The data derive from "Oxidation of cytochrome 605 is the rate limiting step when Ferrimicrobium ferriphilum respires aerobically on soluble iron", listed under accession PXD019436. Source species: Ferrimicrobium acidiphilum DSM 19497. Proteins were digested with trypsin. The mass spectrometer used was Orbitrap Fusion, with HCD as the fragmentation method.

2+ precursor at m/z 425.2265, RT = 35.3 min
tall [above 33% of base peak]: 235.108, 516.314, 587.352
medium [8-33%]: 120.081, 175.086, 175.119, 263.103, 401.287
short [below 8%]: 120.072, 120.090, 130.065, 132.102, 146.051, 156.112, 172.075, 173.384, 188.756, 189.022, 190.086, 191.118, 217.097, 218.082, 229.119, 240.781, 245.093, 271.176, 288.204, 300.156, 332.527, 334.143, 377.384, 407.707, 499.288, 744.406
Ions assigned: [(175.12, "y1"), (288.20, "y2"), (401.29, "y3"), (516.31, "y4"), (587.35, "y5"), (263.10, "b2"), (334.14, "b3"), (271.18, "y2-NH3"), (499.29, "y4-NH3"), (245.09, "b2-H2O"), (235.11, "a2"), (229.12, "int. DI"), (300.16, "int. ADI"), (120.08, "imm F")]
Top hit: DFADILR (confidence 0.99)
Modified residues: none
Elemental formula: C38H60N10O12
Precursor error: -0.9 ppm
Explained intensity: 86%
Bonds covered: 5 of 6
Organism: Ferrimicrobium acidiphilum
Precursor neutral mass: 848.438 Da